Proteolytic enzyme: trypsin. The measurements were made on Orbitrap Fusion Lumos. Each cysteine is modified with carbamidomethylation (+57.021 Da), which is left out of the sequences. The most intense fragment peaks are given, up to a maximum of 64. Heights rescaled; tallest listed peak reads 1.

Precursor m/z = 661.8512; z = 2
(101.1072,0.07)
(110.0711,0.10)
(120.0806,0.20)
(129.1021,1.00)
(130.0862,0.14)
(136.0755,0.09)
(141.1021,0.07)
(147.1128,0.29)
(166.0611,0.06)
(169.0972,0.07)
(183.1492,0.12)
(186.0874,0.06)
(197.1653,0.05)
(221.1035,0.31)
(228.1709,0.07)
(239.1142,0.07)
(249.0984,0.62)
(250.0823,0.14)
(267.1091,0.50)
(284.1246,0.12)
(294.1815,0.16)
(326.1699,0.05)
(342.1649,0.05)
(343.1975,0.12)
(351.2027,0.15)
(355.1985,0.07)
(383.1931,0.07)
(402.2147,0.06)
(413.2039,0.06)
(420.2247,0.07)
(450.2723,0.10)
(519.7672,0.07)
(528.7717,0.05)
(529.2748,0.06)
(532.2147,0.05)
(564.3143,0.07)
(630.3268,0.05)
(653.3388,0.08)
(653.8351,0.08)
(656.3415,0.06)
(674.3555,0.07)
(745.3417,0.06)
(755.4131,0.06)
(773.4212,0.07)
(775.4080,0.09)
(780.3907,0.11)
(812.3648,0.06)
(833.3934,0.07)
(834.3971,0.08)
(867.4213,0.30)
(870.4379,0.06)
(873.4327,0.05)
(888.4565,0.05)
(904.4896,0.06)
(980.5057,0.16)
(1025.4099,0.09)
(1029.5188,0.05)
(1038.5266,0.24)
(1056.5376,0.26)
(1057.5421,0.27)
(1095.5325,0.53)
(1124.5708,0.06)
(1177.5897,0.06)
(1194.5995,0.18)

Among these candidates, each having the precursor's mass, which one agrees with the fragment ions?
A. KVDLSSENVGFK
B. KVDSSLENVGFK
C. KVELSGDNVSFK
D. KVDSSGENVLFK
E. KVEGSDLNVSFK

Answer: A (KVDLSSENVGFK). Ion types: b and y; matched: 14 for A, 12 for B, 6 for C, 8 for D and 6 for E.

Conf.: firm, 99%
Ions assigned: y1 = 147.1128; y2 = 294.1815; y3 = 351.2027; y4 = 450.2723; y5 = 564.3143; y7 = 780.3907; y8 = 867.4213; y9 = 980.5057; y10 = 1095.5325; y11 = 1194.5995; b2 = 228.1709; b3 = 343.1975; b8 = 873.4327; b10 = 1029.5188; y1-H2O = 129.1021; y1-NH3 = 130.0862; b3-NH3 = 326.1699; a1 = 101.1072; parent-NH3^2 = 653.3388; Imm-F = 120.0806; parent-NH3^2 13C = 653.8351